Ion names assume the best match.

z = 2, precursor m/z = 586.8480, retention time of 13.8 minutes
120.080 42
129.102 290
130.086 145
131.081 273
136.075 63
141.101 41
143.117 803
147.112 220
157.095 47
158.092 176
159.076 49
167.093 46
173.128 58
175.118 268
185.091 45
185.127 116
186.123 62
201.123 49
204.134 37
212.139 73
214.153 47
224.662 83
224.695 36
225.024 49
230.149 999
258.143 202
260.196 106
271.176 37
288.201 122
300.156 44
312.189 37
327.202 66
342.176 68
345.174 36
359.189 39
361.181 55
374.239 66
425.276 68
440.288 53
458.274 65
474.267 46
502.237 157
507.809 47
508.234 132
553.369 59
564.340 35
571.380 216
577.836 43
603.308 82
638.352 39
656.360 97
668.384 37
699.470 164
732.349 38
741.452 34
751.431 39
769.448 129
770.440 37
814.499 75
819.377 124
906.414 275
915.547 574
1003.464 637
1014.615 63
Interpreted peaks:
y1-H2O+: 129.102
y1-NH3+: 130.086
a1+: 131.081
y1+: 147.112
b1+: 159.076
a2+: 230.149
b2+: 258.143
y2+: 260.196
int PTL: 312.189
int KPT: 327.202
int TDK: 345.174
b3+: 359.189
int PTLI: 425.276
y8++: 458.274
y9++: 507.809
y5-H2O+: 553.369
y5+: 571.380
prec-H2O++: 577.836
y6+: 699.470
y7+: 814.499
y8+: 915.547
y9+: 1014.615
Match: [Carbamidomethyl]-TVTDKPTLIK
Conf.: 80%
Precursor neutral mass: 1171.681 Da

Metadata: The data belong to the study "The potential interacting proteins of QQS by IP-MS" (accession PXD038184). Material from Arabidopsis thaliana was analysed. Proteolysis: trypsin. Measured on LTQ (HCD).